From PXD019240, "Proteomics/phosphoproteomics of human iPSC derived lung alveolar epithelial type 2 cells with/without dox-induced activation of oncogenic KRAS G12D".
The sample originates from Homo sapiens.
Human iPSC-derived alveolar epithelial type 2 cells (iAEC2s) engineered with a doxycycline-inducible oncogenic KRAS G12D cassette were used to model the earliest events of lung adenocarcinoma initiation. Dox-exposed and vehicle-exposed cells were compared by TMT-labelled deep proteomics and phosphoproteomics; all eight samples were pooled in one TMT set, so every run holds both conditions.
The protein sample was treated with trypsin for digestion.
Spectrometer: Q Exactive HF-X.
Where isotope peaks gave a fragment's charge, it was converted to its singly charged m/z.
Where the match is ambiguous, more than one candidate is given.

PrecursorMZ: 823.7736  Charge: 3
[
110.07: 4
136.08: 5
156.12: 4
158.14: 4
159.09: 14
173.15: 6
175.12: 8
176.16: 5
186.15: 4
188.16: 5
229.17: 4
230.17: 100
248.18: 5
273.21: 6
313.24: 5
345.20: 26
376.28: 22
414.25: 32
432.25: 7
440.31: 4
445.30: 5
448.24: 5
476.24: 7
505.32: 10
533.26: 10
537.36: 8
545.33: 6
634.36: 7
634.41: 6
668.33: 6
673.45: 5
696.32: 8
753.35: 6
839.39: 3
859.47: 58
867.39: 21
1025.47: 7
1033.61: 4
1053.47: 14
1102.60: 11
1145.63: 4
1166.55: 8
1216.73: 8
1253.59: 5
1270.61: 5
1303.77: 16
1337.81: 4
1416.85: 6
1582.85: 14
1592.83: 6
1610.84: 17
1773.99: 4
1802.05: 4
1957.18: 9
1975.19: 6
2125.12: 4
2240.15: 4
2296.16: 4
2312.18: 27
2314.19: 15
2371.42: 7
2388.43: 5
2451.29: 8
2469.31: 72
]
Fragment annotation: {"376.28": "y1 +K[TMT6plex]", "505.32": "y2 +E", "634.36": "y3 +E", "859.47": "y5 +PQ", "1216.73": "y6 +K[TMT6plex]", "1303.77": "y7 +S", "1416.85": "y8 +I", "1773.99": "y11 +GNW", "2125.12": "y14 +MGY", "345.20": "b1 +[TMT6plex]-D", "476.24": "b2 +M", "533.26": "b3 +G", "696.32": "b4 +Y", "753.35": "b5 +G", "867.39": "b6 +N", "1053.47": "b7 +W", "1166.55": "b8 +I", "1253.59": "b9 +S", "1610.84": "b10 +K[TMT6plex]", "1592.83": "b10-H2O", "448.24": "a2", "668.33": "a4", "839.39": "a6", "1025.47": "a7", "1582.85": "a10", "2469.31": "p", "136.08": "Y immonium", "159.09": "W immonium", "230.17": "whole tag"}
Suggested sequence: [TMT6plex]-DMGYGNWISK[TMT6plex]PQEEK[TMT6plex] (99%)
Formula: C102[13C]12H176N23[15N]3O32S; Monoisotopic mass: 2468.2978 Da; Intensity explained: 66%; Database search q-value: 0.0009; From protein: Double-stranded RNA-specific adenosine deaminase (ADAR, P55265); Protein positions: 1205-1219; Measured neutral mass: 2468.299 Da; Stretches of unproven order: P11-Q12